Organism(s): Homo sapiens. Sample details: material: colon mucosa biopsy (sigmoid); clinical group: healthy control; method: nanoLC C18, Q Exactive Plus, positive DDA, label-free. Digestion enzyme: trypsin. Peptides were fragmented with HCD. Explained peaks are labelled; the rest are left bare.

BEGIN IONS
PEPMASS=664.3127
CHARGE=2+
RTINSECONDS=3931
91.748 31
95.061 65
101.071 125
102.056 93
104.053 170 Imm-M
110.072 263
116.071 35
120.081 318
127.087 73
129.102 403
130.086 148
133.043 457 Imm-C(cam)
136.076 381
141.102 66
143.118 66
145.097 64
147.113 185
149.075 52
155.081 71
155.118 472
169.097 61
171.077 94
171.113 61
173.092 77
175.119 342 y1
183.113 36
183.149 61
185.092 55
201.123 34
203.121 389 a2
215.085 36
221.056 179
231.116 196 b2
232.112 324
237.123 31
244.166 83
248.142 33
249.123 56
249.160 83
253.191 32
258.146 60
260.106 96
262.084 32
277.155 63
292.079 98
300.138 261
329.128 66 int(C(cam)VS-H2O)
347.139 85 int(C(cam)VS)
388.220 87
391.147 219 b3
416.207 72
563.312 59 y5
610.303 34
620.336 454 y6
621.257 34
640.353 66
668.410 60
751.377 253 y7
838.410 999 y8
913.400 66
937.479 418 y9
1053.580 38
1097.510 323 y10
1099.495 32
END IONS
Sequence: VMC(cam)VSMGSTTVR
Conf.: 99%
Close rivals: none close
Modifications: carbamidomethylation on C3 | Calculated monoisotopic mass: 1326.6094 Da | Precursor error: +1.1 ppm | Cleavages seen: 7 of 11 | From protein: Receptor-type tyrosine-protein phosphatase F (PTPRF, P10586) | Position in protein: 613-624 | Taxon: Homo sapiens | Measured neutral mass: 1326.611 Da